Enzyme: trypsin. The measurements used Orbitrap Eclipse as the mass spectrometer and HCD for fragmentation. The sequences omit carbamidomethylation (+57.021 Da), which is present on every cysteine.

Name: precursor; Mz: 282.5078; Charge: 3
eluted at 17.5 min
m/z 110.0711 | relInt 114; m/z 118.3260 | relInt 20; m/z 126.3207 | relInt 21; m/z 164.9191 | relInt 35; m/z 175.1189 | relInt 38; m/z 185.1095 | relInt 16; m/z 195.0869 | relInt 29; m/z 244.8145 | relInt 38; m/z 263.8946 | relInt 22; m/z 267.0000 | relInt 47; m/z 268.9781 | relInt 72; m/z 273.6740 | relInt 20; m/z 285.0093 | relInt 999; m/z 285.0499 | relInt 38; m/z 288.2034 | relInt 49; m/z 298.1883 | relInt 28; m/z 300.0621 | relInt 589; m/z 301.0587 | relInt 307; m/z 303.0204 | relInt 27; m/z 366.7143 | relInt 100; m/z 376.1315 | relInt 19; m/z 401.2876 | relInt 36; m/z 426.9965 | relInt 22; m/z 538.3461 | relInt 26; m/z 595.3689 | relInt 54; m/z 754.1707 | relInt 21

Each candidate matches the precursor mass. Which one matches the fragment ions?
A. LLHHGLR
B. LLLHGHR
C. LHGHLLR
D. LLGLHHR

(C)

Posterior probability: 0.99
Peak annotations:
| m/z | ion |
|---|---|
| 110.07 | Imm-H |
| 175.12 | y1 |
| 244.81 | y6 3+ |
| 288.20 | y2 |
| 298.19 | y5 2+ |
| 366.71 | y6 2+ |
| 401.29 | y3 |
| 538.35 | y4 |
| 595.37 | y5 |